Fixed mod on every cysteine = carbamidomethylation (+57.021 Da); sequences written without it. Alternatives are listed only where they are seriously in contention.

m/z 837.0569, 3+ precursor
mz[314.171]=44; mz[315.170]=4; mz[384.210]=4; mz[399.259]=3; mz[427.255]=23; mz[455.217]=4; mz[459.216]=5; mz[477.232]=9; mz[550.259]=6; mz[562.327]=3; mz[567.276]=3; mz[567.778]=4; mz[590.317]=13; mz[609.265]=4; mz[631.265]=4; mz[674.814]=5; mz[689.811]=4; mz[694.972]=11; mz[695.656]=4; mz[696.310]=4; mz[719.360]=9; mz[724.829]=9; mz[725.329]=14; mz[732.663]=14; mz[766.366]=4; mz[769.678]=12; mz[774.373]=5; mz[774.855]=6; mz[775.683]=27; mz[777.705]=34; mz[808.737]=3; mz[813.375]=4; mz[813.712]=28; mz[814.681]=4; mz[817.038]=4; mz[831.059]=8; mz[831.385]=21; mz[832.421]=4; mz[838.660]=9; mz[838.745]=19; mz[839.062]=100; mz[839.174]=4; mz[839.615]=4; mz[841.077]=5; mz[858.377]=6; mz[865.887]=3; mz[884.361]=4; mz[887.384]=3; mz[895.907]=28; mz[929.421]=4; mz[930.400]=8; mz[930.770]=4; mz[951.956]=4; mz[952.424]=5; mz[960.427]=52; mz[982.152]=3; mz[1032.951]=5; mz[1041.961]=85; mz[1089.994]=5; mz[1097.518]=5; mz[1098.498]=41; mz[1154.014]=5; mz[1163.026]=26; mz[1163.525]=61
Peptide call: AIELYEENVAEDFKGNHPYDR
ID confidence: confident
Next best: none found
Calculated monoisotopic mass: 2508.1557 Da | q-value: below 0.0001 | Precursor neutral mass: 2508.149 Da
Fragment assignments:
- b3, 314.171
- a4, 399.259
- b4, 427.255
- y4, 550.259
- y9^2, 567.276
- y9^2 M+1, 567.778
- b5, 590.317
- b6, 719.360
- y12^2, 724.829
- y12^2 M+1, 725.329
- y19^3, 775.683
- y20^3, 813.375
- prec-18^3, 831.059
- y14^2, 831.385
- y7, 858.377
- y15-17^2, 887.384
- y15^2, 895.907
- y16^2, 960.427
- y17-18^2, 1032.951
- y17^2, 1041.961
- y18-17^2, 1089.994
- y18^2, 1098.498
- y19-18^2, 1154.014
- y19^2, 1163.026
- y19^2 M+1, 1163.525

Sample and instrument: The analysed material came from Flavobacterium sp. F52. Experimental condition: strain: DSM2064 (UW101); material: whole cells; medium: minimal A medium with xyloglucan. Cleavage enzyme: trypsin. Recorded on Orbitrap Fusion.